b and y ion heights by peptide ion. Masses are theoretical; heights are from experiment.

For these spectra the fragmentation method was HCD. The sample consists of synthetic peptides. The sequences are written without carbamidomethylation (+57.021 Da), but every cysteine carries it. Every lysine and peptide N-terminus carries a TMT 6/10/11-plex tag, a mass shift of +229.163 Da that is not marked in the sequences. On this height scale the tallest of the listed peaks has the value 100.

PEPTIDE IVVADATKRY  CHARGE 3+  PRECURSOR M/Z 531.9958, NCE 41
[182.081, 3] "y1"
[338.182, 4] "y2"
[343.254, 34] "b1"
[348.224, 2] "y3^2"
[398.748, 1] "y4^2"
[434.266, 100] "y5^2"
[442.323, 40] "b2"
[491.780, 2] "y6^2"
[527.298, 3] "y7^2"
[541.391, 27] "b3"
[576.832, 8] "y8^2"
[612.428, 12] "b4"
[626.367, 17] "y9^2"
[628.903, 9] "b8^2"
[727.455, 51] "b5"
[798.492, 4] "b6"
[867.525, 5] "y5"
[899.540, 1] "b7"
[982.552, 2] "y6"
[1053.589, 5] "y7"
[1152.657, 5] "y8"
[1251.726, 3] "y9"

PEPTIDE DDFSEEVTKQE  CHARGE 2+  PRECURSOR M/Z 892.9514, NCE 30
[345.197, 36] "b1"
[460.224, 100] "b2"
[607.292, 21] "b3"
[633.377, 21] "y3"
[694.325, 14] "b4"
[734.425, 32] "y4"
[755.396, 60] "b9^2"
[819.425, 82] "b10^2"
[823.367, 21] "b5"
[833.493, 23] "y5"
[952.410, 32] "b6"
[962.536, 18] "y6"
[1051.478, 22] "b7"
[1091.578, 10] "y7"
[1152.526, 10] "b8"
[1178.610, 16] "y8"
[1325.679, 31] "y9"
[1440.706, 13] "y10"

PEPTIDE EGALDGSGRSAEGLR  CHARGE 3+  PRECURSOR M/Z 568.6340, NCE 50
[175.119, 100] "y1"
[288.203, 4] "y2"
[345.224, 38] "y3"
[359.213, 24] "b1"
[394.722, 1] "y7^2"
[416.234, 52] "b2"
[423.233, 2] "y8^2"
[474.267, 11] "y4"
[487.271, 84] "b3"
[495.260, 14] "y10^2"
[536.783, 3] "b9^2"
[545.304, 16] "y5"
[600.355, 19] "b4"
[615.817, 1] "b11^2"
[632.336, 28] "y6"
[680.339, 4] "b12^2"
[715.382, 27] "b5"
[772.404, 8] "b6"
[859.436, 3] "b7"
[916.457, 5] "b8"

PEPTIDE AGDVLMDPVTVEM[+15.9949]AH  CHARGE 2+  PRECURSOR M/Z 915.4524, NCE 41
[156.077, 100] "y1"
[227.114, 26] "y2"
[301.207, 12] "b1"
[358.229, 6] "b2"
[374.149, 5] "y3"
[473.256, 94] "b3"
[503.192, 2] "y4"
[572.324, 50] "b4"
[685.408, 50] "b5"
[816.449, 19] "b6"
[931.476, 82] "b7"
[1028.528, 3] "b8"
[1127.597, 4] "b9"
[1228.645, 1] "b10"

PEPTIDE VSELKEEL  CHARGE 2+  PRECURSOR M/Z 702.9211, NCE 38
[329.239, 100] "b1"
[416.271, 34] "b2"
[508.331, 41] "b5^2"
[545.313, 83] "b3"
[572.853, 66] "b6^2"
[637.374, 86] "b7^2"
[658.397, 44] "b4"
[747.445, 41] "y4"
[860.529, 46] "y5"
[989.572, 22] "y6"
[1076.604, 71] "y7"

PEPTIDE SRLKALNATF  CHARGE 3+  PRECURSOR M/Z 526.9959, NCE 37
[166.086, 45] "y1"
[237.155, 5] "b2^2"
[267.134, 24] "y2"
[507.845, 7] "b5^2"
[564.387, 17] "b6^2"
[621.408, 100] "b7^2"
[656.927, 37] "b8^2"
[707.451, 9] "b9^2"

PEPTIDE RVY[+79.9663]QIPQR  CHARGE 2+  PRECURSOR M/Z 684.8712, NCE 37
[175.119, 100] "y1"
[303.178, 7] "y2"
[386.271, 34] "b1"
[400.230, 92] "y3"
[428.718, 26] "b4^2"
[485.260, 28] "b5^2"
[485.340, 6] "b2"
[513.314, 9] "y4"
[533.786, 7] "b6^2"
[597.815, 22] "b7^2"
[641.373, 7] "y5"
[728.369, 4] "b3"
[856.428, 23] "b4"
[884.403, 9] "y6"
[969.512, 40] "b5"
[983.471, 25] "y7"
[1194.623, 20] "b7"

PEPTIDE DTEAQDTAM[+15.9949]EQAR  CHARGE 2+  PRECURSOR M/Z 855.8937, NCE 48
[175.119, 97] "y1"
[246.156, 16] "y2"
[345.197, 82] "b1"
[374.215, 50] "y3"
[446.245, 35] "b2"
[469.206, 9] "y8^2"
[503.257, 28] "y4"
[575.287, 100] "b3"
[646.325, 61] "b4"
[774.383, 28] "b5"
[889.410, 65] "b6"
[990.458, 15] "b7"
[1061.495, 10] "b8"

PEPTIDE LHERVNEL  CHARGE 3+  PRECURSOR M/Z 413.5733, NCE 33
[132.102, 23] "y1"
[240.660, 10] "b2^2"
[305.182, 2] "b3^2"
[343.254, 23] "b1"
[383.232, 29] "b4^2"
[432.766, 6] "b5^2"
[480.313, 9] "b2"
[489.788, 100] "b6^2"
[554.309, 49] "b7^2"
[609.356, 4] "b3"
[630.357, 2] "y5"
[759.400, 6] "y6"

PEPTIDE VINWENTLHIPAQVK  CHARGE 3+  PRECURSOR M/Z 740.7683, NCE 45
[329.239, 62] "b1"
[376.276, 77] "y1"
[386.250, 4] "y5^2"
[442.323, 54] "b2"
[475.344, 35] "y2"
[556.366, 100] "b3"
[603.403, 18] "y3"
[674.440, 20] "y4"
[725.406, 3] "b10^2"
[742.445, 66] "b4"
[771.493, 65] "y5"
[871.488, 60] "b5"
[873.480, 3] "b13^2"
[884.577, 4] "y6"
[985.530, 51] "b6"
[1086.578, 29] "b7"
[1199.662, 7] "b8"